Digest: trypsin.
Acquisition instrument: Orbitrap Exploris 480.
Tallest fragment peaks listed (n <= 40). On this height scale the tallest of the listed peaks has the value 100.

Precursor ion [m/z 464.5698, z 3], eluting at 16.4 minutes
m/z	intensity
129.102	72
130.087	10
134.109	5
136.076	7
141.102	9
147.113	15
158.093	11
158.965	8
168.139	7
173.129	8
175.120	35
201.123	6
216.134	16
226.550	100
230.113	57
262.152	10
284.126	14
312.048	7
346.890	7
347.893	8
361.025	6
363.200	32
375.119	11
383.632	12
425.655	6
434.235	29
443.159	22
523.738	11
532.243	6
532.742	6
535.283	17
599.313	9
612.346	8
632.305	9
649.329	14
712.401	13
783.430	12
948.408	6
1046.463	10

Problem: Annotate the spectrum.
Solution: 175.120 is y1; 262.152 is y2; 363.200 is y3; 434.235 is y4; 535.283 is y5; 649.329 is y6; 532.243 is y10++; 201.123 is b2; 612.346 is b6; 158.093 is y1-NH3; 632.305 is y6-NH3; 948.408 is y9-H2O; 1046.463 is y10-NH3; 523.738 is y10-NH3++; 173.129 is a2; 284.126 is internal PAD; 532.742 is y10++ M+1

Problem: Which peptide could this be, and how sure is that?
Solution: {"LSKPADMNTATSR": "99%"}

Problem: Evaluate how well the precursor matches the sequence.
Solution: The theoretical value, m/z 464.5698, yields a relative error of +0.1 ppm.

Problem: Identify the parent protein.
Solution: PRA1 family protein (FOMPIDRAFT_1031860, S8F802, Fomitopsis schrenkii), residues 34 to 46.